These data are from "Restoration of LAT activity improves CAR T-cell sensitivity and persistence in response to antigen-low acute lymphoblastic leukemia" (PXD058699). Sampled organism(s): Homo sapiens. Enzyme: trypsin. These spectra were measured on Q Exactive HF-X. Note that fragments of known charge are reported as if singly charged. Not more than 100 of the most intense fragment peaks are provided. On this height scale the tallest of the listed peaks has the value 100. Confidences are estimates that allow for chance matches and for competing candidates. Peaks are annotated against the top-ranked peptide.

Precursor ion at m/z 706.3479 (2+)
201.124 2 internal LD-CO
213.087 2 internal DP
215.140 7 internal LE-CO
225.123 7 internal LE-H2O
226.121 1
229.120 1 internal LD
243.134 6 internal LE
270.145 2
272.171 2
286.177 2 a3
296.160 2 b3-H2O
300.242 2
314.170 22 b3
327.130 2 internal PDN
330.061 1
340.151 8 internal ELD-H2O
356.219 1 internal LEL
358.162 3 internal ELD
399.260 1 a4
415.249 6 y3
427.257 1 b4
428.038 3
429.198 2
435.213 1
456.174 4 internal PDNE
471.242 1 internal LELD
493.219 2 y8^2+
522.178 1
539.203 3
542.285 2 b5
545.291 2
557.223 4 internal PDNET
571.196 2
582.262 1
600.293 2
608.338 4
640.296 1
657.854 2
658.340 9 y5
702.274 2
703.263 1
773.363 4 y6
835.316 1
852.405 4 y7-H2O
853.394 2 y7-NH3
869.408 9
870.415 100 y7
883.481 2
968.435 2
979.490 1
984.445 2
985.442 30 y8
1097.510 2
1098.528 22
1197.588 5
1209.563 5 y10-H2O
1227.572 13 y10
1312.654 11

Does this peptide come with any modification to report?
Yes, record a SILAC label on K12.

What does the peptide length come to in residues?
Residue count: 12.

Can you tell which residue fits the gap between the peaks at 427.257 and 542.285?
That is a gap of 115.028, so it matches aspartate (D) (residue mass 115.027).

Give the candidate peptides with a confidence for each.
ALELDPDNETYK[Label:2H(4)] (0.99)